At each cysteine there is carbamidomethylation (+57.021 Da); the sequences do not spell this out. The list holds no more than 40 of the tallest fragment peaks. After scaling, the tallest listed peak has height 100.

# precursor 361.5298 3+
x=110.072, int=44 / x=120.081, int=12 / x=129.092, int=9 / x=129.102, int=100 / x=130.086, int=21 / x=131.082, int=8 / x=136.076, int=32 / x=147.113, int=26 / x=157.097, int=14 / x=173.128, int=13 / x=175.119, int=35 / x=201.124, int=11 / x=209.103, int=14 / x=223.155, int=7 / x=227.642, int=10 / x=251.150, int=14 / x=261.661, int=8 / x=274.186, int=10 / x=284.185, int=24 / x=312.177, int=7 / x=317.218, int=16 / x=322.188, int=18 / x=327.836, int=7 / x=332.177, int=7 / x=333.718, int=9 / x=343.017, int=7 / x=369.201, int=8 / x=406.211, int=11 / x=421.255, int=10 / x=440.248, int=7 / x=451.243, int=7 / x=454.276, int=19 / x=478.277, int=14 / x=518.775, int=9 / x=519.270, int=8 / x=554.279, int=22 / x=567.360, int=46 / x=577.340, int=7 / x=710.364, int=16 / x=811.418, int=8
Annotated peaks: 110.072 imm(H) | 173.128 a2+ | 175.119 y1+ | 201.124 b2+ | 369.201 y3+ | 406.211 y8++ | 554.279 y5+ | 710.364 y7+ | 811.418 y8+
Peptide matches:
1) LSATGVNAHGR	0.98
Mods: none; Mass error: +4.3 ppm; Intensity explained: 25%; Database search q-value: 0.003; Observed mass: 1081.568 Da

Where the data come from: For digestion, trypsin was used. Spectra were acquired by HCD fragmentation.